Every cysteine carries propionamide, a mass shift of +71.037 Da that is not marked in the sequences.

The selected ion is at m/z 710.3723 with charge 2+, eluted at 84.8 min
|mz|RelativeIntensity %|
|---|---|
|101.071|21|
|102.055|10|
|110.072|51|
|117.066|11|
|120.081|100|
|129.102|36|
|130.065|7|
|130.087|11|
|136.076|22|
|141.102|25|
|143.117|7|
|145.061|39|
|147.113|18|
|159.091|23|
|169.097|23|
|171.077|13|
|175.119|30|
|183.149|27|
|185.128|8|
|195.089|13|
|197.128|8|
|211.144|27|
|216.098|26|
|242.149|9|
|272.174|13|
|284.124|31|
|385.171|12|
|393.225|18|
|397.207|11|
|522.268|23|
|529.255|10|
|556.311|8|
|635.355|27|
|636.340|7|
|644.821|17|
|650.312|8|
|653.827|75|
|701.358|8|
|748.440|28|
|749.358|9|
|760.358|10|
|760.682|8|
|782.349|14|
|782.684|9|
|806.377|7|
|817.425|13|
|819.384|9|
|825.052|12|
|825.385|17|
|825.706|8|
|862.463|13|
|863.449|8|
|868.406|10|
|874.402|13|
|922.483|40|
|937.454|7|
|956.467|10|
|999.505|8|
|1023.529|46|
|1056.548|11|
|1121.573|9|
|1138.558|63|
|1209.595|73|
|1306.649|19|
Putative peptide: LPADTCLLEFAR
Reliability: 0.99
Modifications: only the fixed ones | Precursor mass error: +5.1 ppm | Share of listed intensity explained: 56% | Backbone bonds with an ion: 10 of 11 | Species: Homo sapiens | Neutral mass: 1418.730 Da | Order not fixed by the main ion series: F10-A11
Fragment annotation: 175.119 [y1], 393.225 [y3], 522.268 [y4], 635.355 [y5], 748.440 [y6], 922.483 [y7], 1023.529 [y8], 1138.558 [y9], 1209.595 [y10], 1306.649 [y11], 653.827 [y11²⁺], 211.144 [b2], 397.207 [b4], 644.821 [y11-H2O²⁺], 183.149 [a2], 701.358 [precursor-H2O²⁺], 141.102 [int. PA-CO], 169.097 [int. PA], 284.124 [int. PAD], 385.171 [int. PADT], 102.055 [immonium E], 120.081 [immonium F]

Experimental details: Source species: Homo sapiens. The protease used was trypsin. Spectra were recorded on Q Exactive HF using HCD fragmentation.